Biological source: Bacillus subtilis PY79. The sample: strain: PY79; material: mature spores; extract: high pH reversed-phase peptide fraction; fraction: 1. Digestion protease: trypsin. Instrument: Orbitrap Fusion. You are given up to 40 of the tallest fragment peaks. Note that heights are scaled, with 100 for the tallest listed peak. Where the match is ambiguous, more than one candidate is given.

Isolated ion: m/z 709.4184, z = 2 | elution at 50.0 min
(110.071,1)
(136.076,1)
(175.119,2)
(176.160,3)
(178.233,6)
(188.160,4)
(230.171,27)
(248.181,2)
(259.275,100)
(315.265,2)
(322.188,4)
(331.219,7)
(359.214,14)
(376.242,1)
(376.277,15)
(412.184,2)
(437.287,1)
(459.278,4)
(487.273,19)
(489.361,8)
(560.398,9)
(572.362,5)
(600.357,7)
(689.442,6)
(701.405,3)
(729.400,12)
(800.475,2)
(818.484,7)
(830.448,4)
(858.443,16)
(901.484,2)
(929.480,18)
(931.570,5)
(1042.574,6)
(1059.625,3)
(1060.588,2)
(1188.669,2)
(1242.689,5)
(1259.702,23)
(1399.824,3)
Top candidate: (+229.16)-EQIEEALK(+229.16) 0.99
PTMs: a TMT 6/10/11-plex tag on the N-terminus and a TMT 6/10/11-plex tag on K8 | Chemical formula: C57[13C]8H110N12[15N]2O20 | Calculated monoisotopic mass: 1416.8230 Da | Explained intensity: 55% | Bond coverage: 7 of 7 | Protein: Cell division protein FtsZ (ftsZ, P17865) | Protein positions: 87-94 | Observed mass: 1416.822 Da | Order not shown by the fragments: none
Peak annotations:
y1	376.277
y2	489.361
y3	560.398
y4	689.442
y5	818.484
y6	931.570
y7	1059.625
b1	359.214
b2	487.273
b3	600.357
b4	729.400
b5	858.443
b6	929.480
b7	1042.574
y5-18	800.475
a1	331.219
a2	459.278
a3	572.362
a4	701.405
a5	830.448
a6	901.484
whole tag	230.171